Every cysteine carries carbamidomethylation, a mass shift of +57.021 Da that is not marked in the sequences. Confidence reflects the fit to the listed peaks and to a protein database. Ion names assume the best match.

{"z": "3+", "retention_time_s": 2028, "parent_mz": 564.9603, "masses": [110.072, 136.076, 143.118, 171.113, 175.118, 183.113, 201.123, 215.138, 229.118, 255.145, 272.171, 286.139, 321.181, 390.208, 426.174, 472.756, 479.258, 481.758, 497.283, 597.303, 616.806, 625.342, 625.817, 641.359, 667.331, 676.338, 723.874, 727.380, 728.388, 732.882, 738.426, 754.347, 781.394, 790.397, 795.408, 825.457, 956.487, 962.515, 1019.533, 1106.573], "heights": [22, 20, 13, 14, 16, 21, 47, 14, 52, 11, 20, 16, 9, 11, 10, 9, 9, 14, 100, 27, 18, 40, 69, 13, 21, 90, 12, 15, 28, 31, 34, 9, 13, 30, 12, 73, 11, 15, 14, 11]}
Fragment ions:
y1 +R: 175.118
y2 +P: 272.171
y4 +PQ: 497.283
y5 +Q: 625.342
y6 +L: 738.426
y7 +S: 825.457
y8 +H: 962.515
y8^2: 481.758
y9 +G: 1019.533
y10 +S: 1106.573
y11^2 +S: 597.303
y12^2 +G: 625.817
y13^2 +T: 676.338
y14^2 +L: 732.882
y15^2 +D: 790.397
b2 +LD: 229.118
y2-NH3: 255.145
y8-H2O^2: 472.756
y12-H2O^2: 616.806
y13-H2O^2: 667.331
y14-H2O^2: 723.874
y15-H2O^2: 781.394
a2: 201.123
LT internal: 215.138
immonium H: 110.072
Proposed peptide: LDLTGSSGHSLQPQPR (high, 99%)
Mods: none; Molecular formula: C71H117N23O25; Monoisotopic mass: 1691.8591 Da; Mass error: -0.0 ppm; Share of listed intensity explained: 79%; Protein match: Inactive glycosyltransferase 25 family member 3 (CERCAM, Q5T4B2); Location: 577-592; Organism: Homo sapiens; Stretches of unproven order: P13-Q14

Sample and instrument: The sample under study is from Homo sapiens. enzyme=trypsin. Fragmentation was carried out by HCD.